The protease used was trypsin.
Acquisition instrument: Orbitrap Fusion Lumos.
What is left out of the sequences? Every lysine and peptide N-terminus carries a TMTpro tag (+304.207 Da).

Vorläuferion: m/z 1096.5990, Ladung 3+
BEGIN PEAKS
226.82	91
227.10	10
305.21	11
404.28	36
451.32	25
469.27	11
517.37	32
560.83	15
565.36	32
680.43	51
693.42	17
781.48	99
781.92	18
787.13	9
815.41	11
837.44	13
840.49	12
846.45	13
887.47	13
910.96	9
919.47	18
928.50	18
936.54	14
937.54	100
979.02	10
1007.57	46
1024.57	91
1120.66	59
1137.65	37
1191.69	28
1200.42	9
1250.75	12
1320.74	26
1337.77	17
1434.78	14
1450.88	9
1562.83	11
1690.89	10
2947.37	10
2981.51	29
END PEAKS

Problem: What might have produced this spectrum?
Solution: VLYTPEIAENQQM[Oxidation]ISLLSPFQNK [confident]

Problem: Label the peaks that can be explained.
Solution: [(451.32, "y1+"), (565.36, "y2+"), (693.42, "y3+"), (840.49, "y4+"), (937.54, "y5+"), (469.27, "y5++"), (1024.57, "y6+"), (1137.65, "y7+"), (1250.75, "y8+"), (1337.77, "y9+"), (404.28, "b1+"), (517.37, "b2+"), (680.43, "b3+"), (781.48, "b4+"), (1007.57, "b6+"), (1120.66, "b7+"), (1191.69, "b8+"), (1320.74, "b9+"), (1434.78, "b10+"), (1562.83, "b11+"), (1690.89, "b12+"), (227.10, "internal PE"), (305.21, "intact tag")]

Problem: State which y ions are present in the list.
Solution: y1, y2, y3, y4, y5, y6, y7, y8 and y9.

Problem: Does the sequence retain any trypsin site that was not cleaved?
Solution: No, none.

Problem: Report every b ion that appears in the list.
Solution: b1, b2, b3, b4, b6, b7, b8, b9, b10, b11 and b12.

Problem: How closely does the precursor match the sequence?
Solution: Referenced to the computed m/z of 1096.5996, the error is -0.5 ppm.